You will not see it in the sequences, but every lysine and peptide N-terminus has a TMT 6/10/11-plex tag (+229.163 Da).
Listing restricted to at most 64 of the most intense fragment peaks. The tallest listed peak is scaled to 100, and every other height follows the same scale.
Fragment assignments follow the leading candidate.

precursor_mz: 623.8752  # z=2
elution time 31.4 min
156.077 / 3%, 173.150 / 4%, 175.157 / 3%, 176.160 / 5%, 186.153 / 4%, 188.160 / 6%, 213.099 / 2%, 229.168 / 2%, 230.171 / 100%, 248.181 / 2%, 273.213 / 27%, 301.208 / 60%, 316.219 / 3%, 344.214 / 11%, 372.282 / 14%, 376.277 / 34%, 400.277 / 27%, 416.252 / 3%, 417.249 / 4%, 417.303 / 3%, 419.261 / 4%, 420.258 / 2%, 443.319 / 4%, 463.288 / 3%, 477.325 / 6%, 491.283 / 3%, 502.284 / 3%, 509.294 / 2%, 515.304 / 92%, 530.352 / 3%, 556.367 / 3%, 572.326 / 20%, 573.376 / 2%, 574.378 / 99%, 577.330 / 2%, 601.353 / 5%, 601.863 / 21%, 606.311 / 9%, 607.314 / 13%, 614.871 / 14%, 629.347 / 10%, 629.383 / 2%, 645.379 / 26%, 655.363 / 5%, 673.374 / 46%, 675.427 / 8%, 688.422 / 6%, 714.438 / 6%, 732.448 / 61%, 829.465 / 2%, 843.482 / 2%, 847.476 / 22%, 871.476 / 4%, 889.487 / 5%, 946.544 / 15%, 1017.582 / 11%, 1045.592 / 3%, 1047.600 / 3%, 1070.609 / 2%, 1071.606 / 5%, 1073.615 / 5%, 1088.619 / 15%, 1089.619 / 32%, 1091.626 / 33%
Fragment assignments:
whole tag	230.171
a1	273.213
b1	301.208
a2	372.282
y1	376.277
b2	400.277
y2	477.325
b3	515.304
y3-H2O	556.367
b4	572.326
y3	574.378
precursor-H2O²⁺	614.871
a5	645.379
b5-H2O	655.363
b5	673.374
y4	675.427
y5-H2O	714.438
y5	732.448
y6-H2O	829.465
a7	843.482
y6	847.476
b7	871.476
y7	946.544
Suggested sequence: AVDGTPTK
Conf.: 0.99
Calculated mass: 1245.7334 Da; Share of listed intensity explained: 73%; Bond coverage: 7 of 7; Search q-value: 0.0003; Species: Drosophila melanogaster; Precursor neutral mass: 1245.736 Da; Residues whose order the peaks leave open: none

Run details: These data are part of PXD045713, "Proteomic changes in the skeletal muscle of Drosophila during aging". Organism: Drosophila melanogaster. Sample details: run type: fraction series; strain: w1118; material: thorax (skeletal muscle), male; mixed conditions: age 1 week and 8 weeks; fraction: 13. Digestion of the proteins employed trypsin. Measured on Orbitrap Fusion (HCD).